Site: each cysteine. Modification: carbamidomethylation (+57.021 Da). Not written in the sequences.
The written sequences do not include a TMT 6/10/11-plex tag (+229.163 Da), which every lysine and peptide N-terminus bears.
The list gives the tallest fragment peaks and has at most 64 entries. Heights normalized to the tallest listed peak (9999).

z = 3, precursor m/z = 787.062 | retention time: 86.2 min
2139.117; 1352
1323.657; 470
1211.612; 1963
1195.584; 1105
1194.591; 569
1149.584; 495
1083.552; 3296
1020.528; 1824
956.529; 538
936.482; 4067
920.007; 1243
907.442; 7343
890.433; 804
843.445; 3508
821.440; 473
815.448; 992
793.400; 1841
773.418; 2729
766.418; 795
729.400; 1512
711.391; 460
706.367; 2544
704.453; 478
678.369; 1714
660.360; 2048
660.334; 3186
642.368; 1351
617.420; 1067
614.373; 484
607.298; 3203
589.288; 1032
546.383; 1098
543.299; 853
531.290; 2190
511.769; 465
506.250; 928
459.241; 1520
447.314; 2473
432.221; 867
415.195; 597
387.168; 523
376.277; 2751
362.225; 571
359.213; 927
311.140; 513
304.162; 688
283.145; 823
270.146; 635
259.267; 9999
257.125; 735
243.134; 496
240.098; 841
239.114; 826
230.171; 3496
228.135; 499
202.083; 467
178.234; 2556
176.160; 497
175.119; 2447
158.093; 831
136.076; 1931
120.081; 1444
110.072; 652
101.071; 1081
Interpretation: EM[Oxidation]TVSNIQQFYLEVQER [confident]
Modified residues: oxidation on M2; Theoretical neutral mass: 2358.1729 Da; Explained intensity: 63%; Cleavages seen: 16 of 16
Peak annotations:
2139.117; 1352 = ?
1323.657; 470 = ?
1211.612; 1963 = y9
1195.584; 1105 = ?
1194.591; 569 = y9-NH3
1149.584; 495 = ?
1083.552; 3296 = y8
1020.528; 1824 = b7
956.529; 538 = b7-CH4SO
936.482; 4067 = y7
920.007; 1243 = ?
907.442; 7343 = b6
890.433; 804 = ?
843.445; 3508 = b6-CH4SO
821.440; 473 = ?
815.448; 992 = ?
793.400; 1841 = b5
773.418; 2729 = y6
766.418; 795 = ?
729.400; 1512 = b5-CH4SO
711.391; 460 = ?
706.367; 2544 = b4
704.453; 478 = ?
678.369; 1714 = a4
660.360; 2048 = ?
660.334; 3186 = y5
642.368; 1351 = b4-CH4SO
617.420; 1067 = ?
614.373; 484 = ?
607.298; 3203 = b3
589.288; 1032 = b3-H2O
546.383; 1098 = ?
543.299; 853 = b3-CH4SO
531.290; 2190 = y4
511.769; 465 = ?
506.250; 928 = b2
459.241; 1520 = ?
447.314; 2473 = ?
432.221; 867 = y3
415.195; 597 = y3-NH3
387.168; 523 = ?
376.277; 2751 = ?
362.225; 571 = ?
359.213; 927 = b1
311.140; 513 = int(FY)
304.162; 688 = y2
283.145; 823 = int(FY-CO)
270.146; 635 = ?
259.267; 9999 = ?
257.125; 735 = int(QQ)
243.134; 496 = int(LE)
240.098; 841 = ?
239.114; 826 = ?
230.171; 3496 = intact tag
228.135; 499 = int(NI)
202.083; 467 = int(SN)
178.234; 2556 = ?
176.160; 497 = ?
175.119; 2447 = y1
158.093; 831 = y1-NH3
136.076; 1931 = immonium Y
120.081; 1444 = immonium F
110.072; 652 = ?
101.071; 1081 = immonium Q

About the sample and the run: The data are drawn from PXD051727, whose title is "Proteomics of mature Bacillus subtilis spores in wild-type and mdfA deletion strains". Origin (species): Bacillus subtilis PY79. Conditions of this sample: strain: PY79; material: mature spores; extract: high pH reversed-phase peptide fraction; fraction: 3. The proteins were cleaved with trypsin. Analysis was carried out on Orbitrap Fusion.